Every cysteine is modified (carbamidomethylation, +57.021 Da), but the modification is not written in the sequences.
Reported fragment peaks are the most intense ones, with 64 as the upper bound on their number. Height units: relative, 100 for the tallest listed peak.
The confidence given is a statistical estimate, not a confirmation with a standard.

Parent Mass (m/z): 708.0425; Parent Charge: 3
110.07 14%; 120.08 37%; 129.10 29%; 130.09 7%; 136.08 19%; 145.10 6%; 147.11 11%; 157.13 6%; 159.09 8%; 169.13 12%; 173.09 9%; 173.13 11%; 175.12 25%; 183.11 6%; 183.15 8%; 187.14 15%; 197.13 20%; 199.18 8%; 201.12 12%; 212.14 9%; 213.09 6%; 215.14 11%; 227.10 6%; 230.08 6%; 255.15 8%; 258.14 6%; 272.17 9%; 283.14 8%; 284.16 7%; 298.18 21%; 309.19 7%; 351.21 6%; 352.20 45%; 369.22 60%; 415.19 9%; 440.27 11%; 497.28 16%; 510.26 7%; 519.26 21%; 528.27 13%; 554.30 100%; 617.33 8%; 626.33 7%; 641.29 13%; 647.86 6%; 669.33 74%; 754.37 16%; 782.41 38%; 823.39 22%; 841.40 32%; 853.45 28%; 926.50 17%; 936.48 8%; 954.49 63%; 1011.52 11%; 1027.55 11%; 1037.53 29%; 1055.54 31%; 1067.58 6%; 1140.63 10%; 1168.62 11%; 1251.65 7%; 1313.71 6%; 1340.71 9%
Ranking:
* EERPELSLTLTALDGGAPPR - almost certain, 99%
PTMs: none; Formula: C91H152N26O32; Theoretical neutral mass: 2121.1066 Da
Fragment ions:
145.10 → int(TA-CO)
173.09 → int(TA)
173.13 → int(LS-CO)
175.12 → y1
183.11 → int(LS-H2O)
187.14 → int(LT-CO)
197.13 → int(LT-H2O)
201.12 → int(LS)
215.14 → int(LT)
227.10 → int(PE)
230.08 → int(DGG)
255.15 → y2-NH3
272.17 → y2
283.14 → int(GGAP)
352.20 → y3-NH3
369.22 → y3
415.19 → b3
440.27 → y4
497.28 → y5
519.26 → b9-H2O++
528.27 → b9++
554.30 → y6
626.33 → b11-H2O++
641.29 → b5
669.33 → y7
754.37 → b6
782.41 → y8
823.39 → b7-H2O
841.40 → b7
853.45 → y9
926.50 → a8
936.48 → b8-H2O
954.49 → b8
1027.55 → a9
1037.53 → b9-H2O
1055.54 → b9
1067.58 → y11
1140.63 → a10
1168.62 → b10
1251.65 → b11-H2O
1340.71 → b12

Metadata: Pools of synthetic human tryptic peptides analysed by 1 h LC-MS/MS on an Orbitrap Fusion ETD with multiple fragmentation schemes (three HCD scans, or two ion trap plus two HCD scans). Experimental condition: run type: standard. The data were collected using HCD fragmentation. Origin: chemical peptide synthesis.